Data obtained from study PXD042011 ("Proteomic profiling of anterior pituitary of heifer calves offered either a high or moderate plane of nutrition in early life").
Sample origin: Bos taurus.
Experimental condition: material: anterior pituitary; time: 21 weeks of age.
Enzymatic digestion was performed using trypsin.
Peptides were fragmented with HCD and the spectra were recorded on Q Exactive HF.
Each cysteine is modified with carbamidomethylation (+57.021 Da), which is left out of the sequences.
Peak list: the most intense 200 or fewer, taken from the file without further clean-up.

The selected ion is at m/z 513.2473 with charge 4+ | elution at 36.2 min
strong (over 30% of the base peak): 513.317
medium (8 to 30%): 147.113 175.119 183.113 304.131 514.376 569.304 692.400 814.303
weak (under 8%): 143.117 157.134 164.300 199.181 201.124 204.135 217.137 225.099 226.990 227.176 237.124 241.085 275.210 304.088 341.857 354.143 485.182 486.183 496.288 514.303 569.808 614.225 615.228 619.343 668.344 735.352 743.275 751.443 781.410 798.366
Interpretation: HSEMEEAVGTIRDKYER (firm)
Formula: C85H136N26O31S | Precursor mass error: +0.8 ppm | Bonds covered: 8 of 16 | From protein: Serine/threonine-protein kinase MRCK beta (CDC42BPB, E1BP72) | Protein positions: 748-764 | Observed mass: 2048.960 Da | Residues whose order the peaks leave open: H1-S2, G9-E16
Annotated peaks:
175.119 → y1
225.099 → b2
354.143 → b3
485.182 → b4
486.183 → b4 isotope
513.317 → internal IRDK
569.304 → y9²⁺
569.808 → y9²⁺ isotope
614.225 → b5
615.228 → b5 isotope
743.275 → b6
814.303 → b7